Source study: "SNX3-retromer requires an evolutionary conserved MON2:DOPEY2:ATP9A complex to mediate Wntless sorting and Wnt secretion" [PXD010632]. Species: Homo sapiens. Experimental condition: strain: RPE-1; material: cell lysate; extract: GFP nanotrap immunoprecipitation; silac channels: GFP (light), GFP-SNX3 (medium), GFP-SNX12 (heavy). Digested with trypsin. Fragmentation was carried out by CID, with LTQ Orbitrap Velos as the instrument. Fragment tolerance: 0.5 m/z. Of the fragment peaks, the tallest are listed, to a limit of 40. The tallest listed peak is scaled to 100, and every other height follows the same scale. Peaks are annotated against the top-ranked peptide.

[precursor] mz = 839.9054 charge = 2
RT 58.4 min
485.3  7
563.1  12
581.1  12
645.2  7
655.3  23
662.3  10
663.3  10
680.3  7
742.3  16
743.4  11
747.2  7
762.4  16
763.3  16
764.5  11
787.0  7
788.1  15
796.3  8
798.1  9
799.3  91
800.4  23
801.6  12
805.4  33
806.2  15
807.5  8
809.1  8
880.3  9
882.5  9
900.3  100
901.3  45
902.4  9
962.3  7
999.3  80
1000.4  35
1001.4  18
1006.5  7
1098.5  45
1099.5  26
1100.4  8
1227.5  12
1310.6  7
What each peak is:
485.3 y4+
655.3 y6+ +GL
742.3 y7+ +S
799.3 y8+ +G
900.3 y9+ +T
999.3 y10+ +V
1098.5 y11+ +V
1227.5 y12+ +E
581.1 b5+
680.3 b6+ +V
880.3 b8+ +VT
563.1 b5-H2O+
662.3 b6-H2O+
762.4 b7-NH3+
1006.5 b10-H2O+
800.4 y8+ isotope
901.3 y9+ isotope
1000.4 y10+ isotope
1099.5 y11+ isotope
Sequence: YSNSEVVTGSGLDSQK[Label:13C(6)15N(2)] (99%)
Modifications: a heavy SILAC label on K16
Molecular formula: C63[13C]6H111N17[15N]2O29
Monoisotopic mass: 1677.7937 Da
Mass error: +1.5 ppm
Bonds covered: 8 of 15
Protein's organism: Homo sapiens
Observed mass: 1677.796 Da